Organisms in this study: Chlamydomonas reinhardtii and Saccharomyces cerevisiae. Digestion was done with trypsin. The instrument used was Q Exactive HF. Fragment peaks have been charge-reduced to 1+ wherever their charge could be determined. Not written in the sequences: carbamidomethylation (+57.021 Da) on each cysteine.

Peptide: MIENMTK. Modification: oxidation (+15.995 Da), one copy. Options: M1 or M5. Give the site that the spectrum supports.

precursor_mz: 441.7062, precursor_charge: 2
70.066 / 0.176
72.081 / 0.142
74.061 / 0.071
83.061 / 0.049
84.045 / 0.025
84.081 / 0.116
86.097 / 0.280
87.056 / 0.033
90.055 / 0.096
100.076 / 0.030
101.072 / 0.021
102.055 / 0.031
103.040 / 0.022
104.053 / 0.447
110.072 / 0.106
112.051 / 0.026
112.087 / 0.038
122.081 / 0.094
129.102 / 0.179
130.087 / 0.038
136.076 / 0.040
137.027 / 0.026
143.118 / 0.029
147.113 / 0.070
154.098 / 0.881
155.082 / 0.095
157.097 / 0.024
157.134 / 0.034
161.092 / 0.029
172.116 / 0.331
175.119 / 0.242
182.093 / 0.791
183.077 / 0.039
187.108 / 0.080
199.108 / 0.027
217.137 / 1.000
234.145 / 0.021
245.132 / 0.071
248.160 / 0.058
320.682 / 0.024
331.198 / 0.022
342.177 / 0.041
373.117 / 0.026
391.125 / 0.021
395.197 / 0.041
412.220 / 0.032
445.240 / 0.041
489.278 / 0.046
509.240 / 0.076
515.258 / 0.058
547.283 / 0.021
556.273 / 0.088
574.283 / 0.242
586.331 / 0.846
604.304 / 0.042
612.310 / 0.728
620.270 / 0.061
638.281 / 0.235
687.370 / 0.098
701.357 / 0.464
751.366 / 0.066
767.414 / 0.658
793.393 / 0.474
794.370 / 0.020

The observation of b2 at 245.132, y4 at 509.240 and y5 at 638.281 is consistent with M5 and inconsistent with M1. The modification resides on M5; written in full, MIENM(+15.99)TK.

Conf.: near certain
Identified fragments: 74.061 -> immonium T, 84.045 -> immonium E-H2O, 84.081 -> immonium K-NH3, 86.097 -> immonium L/I, 87.056 -> immonium N, 102.055 -> immonium E, 104.053 -> immonium M, 129.102 -> y1-H2O, 130.087 -> y1-NH3, 147.113 -> y1, 217.137 -> a2, 245.132 -> b2, 248.160 -> y2, 331.198 -> y3-CH4SO, 395.197 -> y3, 445.240 -> y4-CH4SO, 509.240 -> y4, 574.283 -> y5-CH4SO, 620.270 -> y5-H2O, 638.281 -> y5, 687.370 -> y6-CH4SO, 751.366 -> y6